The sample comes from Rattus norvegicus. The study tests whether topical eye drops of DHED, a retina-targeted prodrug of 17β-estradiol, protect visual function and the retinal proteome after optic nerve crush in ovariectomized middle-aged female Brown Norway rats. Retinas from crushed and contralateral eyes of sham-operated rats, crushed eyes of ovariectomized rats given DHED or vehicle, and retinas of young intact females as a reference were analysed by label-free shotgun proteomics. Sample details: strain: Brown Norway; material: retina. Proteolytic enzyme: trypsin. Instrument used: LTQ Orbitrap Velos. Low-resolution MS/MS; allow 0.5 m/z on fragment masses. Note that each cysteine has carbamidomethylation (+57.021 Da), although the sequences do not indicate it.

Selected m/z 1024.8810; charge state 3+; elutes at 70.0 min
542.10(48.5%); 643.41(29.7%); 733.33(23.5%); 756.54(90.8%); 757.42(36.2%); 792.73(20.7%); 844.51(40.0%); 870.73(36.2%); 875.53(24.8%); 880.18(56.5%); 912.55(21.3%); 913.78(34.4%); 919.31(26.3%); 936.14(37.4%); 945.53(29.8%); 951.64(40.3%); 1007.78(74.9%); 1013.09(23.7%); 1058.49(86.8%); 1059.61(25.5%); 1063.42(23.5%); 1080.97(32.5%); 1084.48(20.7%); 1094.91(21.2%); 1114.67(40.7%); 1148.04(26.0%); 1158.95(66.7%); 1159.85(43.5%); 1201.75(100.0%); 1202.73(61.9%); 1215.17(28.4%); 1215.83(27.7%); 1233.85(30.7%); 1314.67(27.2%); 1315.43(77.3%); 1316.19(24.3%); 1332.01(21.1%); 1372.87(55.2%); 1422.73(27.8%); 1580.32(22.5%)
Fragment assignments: {"643.41": "y6", "756.54": "y7 +L", "912.55": "y9 +GV", "1114.67": "y11 +SD", "1201.75": "y12 +S", "1314.67": "y13 +L", "1007.78": "y20(2+)", "880.18": "b16(2+)", "1080.97": "b20(2+)", "1158.95": "b22(2+) +GV", "1215.83": "b23(2+) +L", "844.51": "b24(3+) +T", "1372.87": "b26(2+) +VN", "757.42": "y7+i", "1202.73": "y12+i"}
Proposed sequence: KYR[Deamidated]IPADVDPLTITSSLSSDGVLTVNGPR
Confidence in the match: 25%
Other candidates: KYRIPADVDPLTITSSLSSDGVLTVNGPR selected as M+1 - 5%
Observed mass: 3071.621 Da